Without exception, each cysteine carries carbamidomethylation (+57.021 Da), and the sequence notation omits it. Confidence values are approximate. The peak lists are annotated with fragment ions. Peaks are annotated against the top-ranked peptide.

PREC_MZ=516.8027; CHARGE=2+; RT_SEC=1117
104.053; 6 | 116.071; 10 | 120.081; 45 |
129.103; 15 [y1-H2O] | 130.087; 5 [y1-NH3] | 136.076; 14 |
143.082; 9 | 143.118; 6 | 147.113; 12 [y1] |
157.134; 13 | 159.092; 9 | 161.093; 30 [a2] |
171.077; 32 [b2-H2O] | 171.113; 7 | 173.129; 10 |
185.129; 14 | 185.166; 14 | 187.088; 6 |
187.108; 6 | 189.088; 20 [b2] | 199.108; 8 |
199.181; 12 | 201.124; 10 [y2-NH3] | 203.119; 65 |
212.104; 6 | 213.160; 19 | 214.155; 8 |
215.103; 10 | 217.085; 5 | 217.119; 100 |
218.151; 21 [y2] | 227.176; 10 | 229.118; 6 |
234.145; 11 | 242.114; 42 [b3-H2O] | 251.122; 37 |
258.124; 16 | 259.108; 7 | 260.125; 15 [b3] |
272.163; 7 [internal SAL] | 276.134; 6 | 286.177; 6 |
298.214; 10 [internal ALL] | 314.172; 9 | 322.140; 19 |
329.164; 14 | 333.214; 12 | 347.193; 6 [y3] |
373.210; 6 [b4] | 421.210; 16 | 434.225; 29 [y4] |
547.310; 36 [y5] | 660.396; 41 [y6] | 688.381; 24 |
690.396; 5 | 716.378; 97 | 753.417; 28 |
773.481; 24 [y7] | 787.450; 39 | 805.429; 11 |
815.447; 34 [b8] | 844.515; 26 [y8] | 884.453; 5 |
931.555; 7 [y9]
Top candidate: TSALLLSEAK [50%] or TSAILLSEAK [50%]
Measured neutral mass: 1031.591 Da

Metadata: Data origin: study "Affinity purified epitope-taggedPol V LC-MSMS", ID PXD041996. Species sampled: Arabidopsis thaliana. Sample conditions: strain: T87 cell line; material: cultured cells; genotype: stably expressing 3xFLAG-10xHis-NRPE1 and GFP; extract: anti-FLAG affinity purified Pol V complex; medium: JPL3 medium. Protease for the digest: trypsin. Acquisition: HCD on Q Exactive.